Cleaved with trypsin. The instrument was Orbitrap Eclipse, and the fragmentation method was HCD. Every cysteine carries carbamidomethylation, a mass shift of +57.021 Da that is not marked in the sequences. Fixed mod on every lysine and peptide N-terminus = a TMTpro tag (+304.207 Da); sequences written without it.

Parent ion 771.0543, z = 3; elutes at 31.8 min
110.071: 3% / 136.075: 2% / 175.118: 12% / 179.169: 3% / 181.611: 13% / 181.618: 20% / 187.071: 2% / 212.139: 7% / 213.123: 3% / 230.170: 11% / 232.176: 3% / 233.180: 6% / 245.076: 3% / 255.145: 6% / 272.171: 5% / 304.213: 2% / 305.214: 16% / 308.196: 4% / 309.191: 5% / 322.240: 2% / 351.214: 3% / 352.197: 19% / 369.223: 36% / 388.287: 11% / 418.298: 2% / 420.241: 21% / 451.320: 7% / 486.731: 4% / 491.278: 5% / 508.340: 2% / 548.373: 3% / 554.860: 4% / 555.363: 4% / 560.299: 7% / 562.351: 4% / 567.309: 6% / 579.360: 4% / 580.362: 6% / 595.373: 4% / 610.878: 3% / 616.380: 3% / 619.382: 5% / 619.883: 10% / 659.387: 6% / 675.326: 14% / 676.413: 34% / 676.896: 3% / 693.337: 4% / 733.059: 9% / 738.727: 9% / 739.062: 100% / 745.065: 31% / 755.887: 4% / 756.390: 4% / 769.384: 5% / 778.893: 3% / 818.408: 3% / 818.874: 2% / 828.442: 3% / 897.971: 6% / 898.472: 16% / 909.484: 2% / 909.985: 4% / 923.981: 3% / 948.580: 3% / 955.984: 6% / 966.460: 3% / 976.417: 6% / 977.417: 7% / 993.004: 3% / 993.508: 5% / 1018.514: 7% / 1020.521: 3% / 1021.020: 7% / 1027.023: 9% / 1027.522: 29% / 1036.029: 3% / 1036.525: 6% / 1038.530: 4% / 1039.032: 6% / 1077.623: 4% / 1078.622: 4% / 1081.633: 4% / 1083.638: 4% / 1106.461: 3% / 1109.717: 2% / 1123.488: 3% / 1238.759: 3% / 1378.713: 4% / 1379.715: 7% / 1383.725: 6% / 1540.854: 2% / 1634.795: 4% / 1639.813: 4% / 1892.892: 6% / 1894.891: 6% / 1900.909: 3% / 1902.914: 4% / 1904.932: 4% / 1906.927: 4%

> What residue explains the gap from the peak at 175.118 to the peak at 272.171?
A residue mass of 97.053, that of proline (P), matches the observed gap of 97.053.

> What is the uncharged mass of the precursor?
2310.141 Da = 3 × (m/z − 1.00728).

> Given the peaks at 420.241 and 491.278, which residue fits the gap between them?
Taking the difference yields 71.037, in agreement with alanine (A), residue mass 71.037.

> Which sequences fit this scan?
DAS[+79.9663]DGEDEKPPLPPR (near certain)

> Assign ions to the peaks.
ion	m/z
y1	175.12
y2-NH3	255.15
y2	272.17
whole tag	305.21
internal PPL	308.20
y3-H2O	351.21
y3-NH3	352.20
y3	369.22
b1	420.24
b2	491.28
y7++	554.86
y7++ M+1	555.36
b3-H3PO4	560.30
y5	579.36
y8++	619.38
y6-NH3	659.39
b4-H3PO4	675.33
y6	676.41
y9++	676.90
b9-H3PO4++	769.38
b7-H3PO4	976.42
b7-H3PO4 M+1	977.42

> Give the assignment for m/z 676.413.
The peak at m/z 676.413 comes from y6, that is, the last 6 residues (PPLPPR), charge 1+.

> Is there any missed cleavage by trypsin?
It has none.

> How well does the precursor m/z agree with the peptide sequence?
From the calculated m/z, 771.0536, an error of +0.9 ppm follows.